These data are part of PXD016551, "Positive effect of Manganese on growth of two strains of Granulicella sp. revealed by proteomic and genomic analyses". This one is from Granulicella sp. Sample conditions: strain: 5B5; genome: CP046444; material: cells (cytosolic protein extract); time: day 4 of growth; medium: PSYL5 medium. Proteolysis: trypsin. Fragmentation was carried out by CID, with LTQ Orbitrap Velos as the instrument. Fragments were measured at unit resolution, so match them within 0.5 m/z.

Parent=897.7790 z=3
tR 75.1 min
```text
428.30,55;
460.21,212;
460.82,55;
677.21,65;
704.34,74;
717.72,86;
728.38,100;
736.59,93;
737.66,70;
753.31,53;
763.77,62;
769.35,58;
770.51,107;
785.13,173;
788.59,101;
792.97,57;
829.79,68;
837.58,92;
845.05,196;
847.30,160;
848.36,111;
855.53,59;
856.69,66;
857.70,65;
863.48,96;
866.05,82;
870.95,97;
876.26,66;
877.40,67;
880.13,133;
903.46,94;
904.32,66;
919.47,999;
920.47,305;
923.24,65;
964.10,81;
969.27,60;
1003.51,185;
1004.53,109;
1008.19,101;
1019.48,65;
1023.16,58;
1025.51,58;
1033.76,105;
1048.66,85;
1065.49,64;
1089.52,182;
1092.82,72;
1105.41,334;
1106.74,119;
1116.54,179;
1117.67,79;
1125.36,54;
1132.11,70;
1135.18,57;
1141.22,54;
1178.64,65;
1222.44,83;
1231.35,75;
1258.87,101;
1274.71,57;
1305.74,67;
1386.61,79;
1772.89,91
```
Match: MVEMGEAVGVIAAQSIGEPGTQLTM(ox)R
Confidence: high
PTMs: oxidation on M25; Precursor mass error: +2.8 ppm; Cleavages seen: 11 of 25; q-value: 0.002; Observed mass: 2690.315 Da; Order not fixed by the main ion series: M1-V2, E3-E6, A7-V8, G9-V10, S15-I16, P19-L23, T24-R26
Peak assignments: 460.21 is y8++, 677.21 is b6, 717.72 is y13++, 728.38 is b15-H2O++, 785.13 is b16-H2O++, 788.59 is y15++, 845.05 is y16++, 847.30 is b8, 848.36 is b8 isotope, 919.47 is y8, 920.47 is y8 isotope, 923.24 is y18++, 1003.51 is b10, 1004.53 is b10 isotope, 1008.19 is y20++, 1048.66 is y9, 1105.41 is y10, 1116.54 is b11, 1117.67 is b11 isotope, 1135.18 is b23++, 1231.35 is y24++, 1258.87 is b25++ or b13, 1305.74 is y12, 1386.61 is b14, 1772.89 is b18